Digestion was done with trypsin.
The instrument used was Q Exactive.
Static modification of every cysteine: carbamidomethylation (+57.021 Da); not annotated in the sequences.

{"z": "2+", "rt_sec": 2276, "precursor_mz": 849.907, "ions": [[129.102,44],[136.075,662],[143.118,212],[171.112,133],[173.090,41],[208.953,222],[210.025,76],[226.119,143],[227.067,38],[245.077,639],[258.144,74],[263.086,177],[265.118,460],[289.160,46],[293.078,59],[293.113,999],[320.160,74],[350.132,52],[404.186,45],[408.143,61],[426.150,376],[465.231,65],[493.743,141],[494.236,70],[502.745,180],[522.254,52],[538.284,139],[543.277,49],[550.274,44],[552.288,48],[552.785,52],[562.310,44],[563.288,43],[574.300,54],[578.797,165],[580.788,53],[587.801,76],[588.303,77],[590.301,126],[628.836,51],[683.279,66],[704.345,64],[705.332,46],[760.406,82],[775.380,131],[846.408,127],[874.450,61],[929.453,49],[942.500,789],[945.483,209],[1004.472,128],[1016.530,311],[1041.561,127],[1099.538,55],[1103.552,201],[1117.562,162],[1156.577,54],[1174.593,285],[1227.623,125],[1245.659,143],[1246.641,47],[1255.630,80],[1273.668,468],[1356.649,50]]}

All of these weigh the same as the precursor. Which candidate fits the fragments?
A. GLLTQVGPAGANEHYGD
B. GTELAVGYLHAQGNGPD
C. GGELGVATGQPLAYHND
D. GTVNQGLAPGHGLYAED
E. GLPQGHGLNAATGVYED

E = GLPQGHGLNAATGVYED. The number of matched b and y ions is 1 for A, 0 for B, 0 for C, 2 for D and 13 for E.

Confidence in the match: high, 99%
Fragment assignments: y2+ at 263.086 | y3+ at 426.150 | y6+ at 683.279 | b2+ at 171.112 | b6+ at 590.301 | b8+ at 760.406 | b9+ at 874.450 | b10+ at 945.483 | b11+ at 1016.530 | b12+ at 1117.562 | b13+ at 1174.593 | b13++ at 587.801 | b14+ at 1273.668 | y2-H2O+ at 245.077 | y3-H2O+ at 408.143 | b13-H2O+ at 1156.577 | b13-H2O++ at 578.797 | a2+ at 143.118 | a6+ at 562.310 | a14+ at 1245.659 | internal-AT at 173.090 | internal-PQ at 226.119 | internal-TGV at 258.144 | internal-YE-CO at 265.118 | internal-YE at 293.113 | internal-GVY at 320.160 | imm. Y at 136.075 | b13++ iso1 at 588.303